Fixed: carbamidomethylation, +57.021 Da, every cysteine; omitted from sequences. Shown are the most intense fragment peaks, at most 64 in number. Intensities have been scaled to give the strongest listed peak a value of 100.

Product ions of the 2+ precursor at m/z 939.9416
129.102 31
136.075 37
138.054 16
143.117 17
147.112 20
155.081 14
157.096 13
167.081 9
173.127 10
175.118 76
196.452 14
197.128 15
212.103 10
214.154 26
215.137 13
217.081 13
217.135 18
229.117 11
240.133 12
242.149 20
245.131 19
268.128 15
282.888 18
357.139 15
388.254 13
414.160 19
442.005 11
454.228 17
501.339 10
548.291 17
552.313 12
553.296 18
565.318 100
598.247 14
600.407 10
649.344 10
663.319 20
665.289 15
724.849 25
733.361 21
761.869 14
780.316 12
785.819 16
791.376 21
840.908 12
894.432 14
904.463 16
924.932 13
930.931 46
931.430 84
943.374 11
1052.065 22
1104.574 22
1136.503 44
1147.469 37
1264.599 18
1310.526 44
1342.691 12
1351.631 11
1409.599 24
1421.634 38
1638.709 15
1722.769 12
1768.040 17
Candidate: [Gln->pyro-Glu]-QSSAGPSCSLLQDAYRR [90%]
Modified residues: cyclisation to pyroglutamate on the N-terminus; Backbone bonds with an ion: 6 of 16; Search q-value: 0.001; Source protein: Beta-hexosaminidase (HEXB, A0A671W3X0); Neutral mass: 1877.869 Da
Annotation:
565.318,y4
931.430,precursor-NH3++
175.118,y1
930.931,precursor-H2O++
136.075,imm. Y
724.849,y12-NH3++
1104.574,y9-NH3
733.361,y12++
791.376,y6-NH3
663.319,y5-NH3
414.160,b5
1264.599,y10-NH3
548.291,y4-NH3
904.463,y7-NH3
357.139,b4
155.081,internal-GP
598.247,b7
761.869,y13++
840.908,y15++
1351.631,y11-NH3
Probable second peptide in the scan: QITQVYGFYDECQTK [z=2] - y1 147.112, b2 242.149, y5 665.289, y6 780.316, y7 943.374, y9 1147.469, y10 1310.526, y11 1409.599, y13 1638.709

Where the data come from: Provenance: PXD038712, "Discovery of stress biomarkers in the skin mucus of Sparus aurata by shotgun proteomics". This sample is of Sparus aurata origin. The sample: material: skin mucus; treatment: hypoxia. The proteins underwent trypsin digestion. For these measurements the instrument was Q Exactive.